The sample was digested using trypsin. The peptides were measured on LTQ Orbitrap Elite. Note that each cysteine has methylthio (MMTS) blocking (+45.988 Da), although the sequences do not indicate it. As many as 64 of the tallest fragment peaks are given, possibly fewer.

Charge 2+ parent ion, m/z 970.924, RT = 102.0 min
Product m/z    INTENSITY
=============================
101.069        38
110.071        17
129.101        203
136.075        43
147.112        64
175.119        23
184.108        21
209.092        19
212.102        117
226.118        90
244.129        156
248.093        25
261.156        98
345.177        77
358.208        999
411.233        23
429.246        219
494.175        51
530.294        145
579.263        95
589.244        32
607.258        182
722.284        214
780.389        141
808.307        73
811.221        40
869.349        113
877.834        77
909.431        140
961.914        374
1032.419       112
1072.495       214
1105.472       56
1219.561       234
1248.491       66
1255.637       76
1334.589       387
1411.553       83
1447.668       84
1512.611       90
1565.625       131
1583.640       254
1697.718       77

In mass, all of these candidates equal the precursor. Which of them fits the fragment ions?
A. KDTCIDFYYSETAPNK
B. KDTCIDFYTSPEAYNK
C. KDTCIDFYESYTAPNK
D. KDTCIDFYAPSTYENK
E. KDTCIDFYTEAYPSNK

Answer: C, KDTCIDFYESYTAPNK.

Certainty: 99%
Peaks accounted for: 129.101 y1-18, 136.075 imm. Y, 147.112 y1, 184.108 int PN-28, 212.102 int PN, 226.118 b2-18, 244.129 b2, 261.156 y2, 345.177 b3, 358.208 y3, 411.233 y4-18, 429.246 y4, 494.175 b4, 530.294 y5, 579.263 a5, 589.244 b5-18, 607.258 b5, 722.284 b6, 780.389 y7, 869.349 b7, 909.431 y8, 961.914 parent-18^2, 1032.419 b8, 1072.495 y9, 1219.561 y10, 1248.491 b10, 1334.589 y11, 1411.553 b11, 1447.668 y12, 1512.611 b12, 1565.625 b13-18, 1583.640 b13, 1697.718 y14